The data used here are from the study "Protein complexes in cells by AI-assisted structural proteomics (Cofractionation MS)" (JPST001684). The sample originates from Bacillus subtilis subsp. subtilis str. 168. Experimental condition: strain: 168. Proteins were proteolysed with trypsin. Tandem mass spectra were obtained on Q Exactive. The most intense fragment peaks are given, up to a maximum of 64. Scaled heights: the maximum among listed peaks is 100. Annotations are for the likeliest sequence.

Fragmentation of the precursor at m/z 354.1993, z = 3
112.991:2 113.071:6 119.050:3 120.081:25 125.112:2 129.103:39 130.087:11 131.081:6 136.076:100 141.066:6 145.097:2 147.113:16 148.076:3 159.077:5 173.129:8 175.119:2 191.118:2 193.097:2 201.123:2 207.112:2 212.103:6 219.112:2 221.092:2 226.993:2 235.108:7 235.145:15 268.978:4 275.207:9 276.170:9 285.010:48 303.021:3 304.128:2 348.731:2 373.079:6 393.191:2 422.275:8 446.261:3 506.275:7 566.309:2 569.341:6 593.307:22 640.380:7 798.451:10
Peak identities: imm F 120.081, y1-H2O 129.103, y1-NH3 130.087, int. GT-CO 131.081, imm Y 136.076, int. GT-H2O 141.066, y1 147.113, int. GT 159.077, int. AF-CO 191.118, int. YG-CO 193.097, int. AF 219.112, int. YG 221.092, a2 235.145, y2 275.207, int. FK 276.170, y3 422.275, y4 569.341, y5 640.380, y7 798.451
Rank 1: VYGTAFFKK, 0.99
Calculated monoisotopic mass: 1059.5753 Da
Precursor mass error: +0.7 ppm
Explained intensity: 66%
Backbone bonds with an ion: 6 of 8
Protein: Threonine--tRNA ligase 1 (thrS, P18255)
Taxon: Bacillus subtilis
Residues whose order the peaks leave open: V1-Y2, G3-T4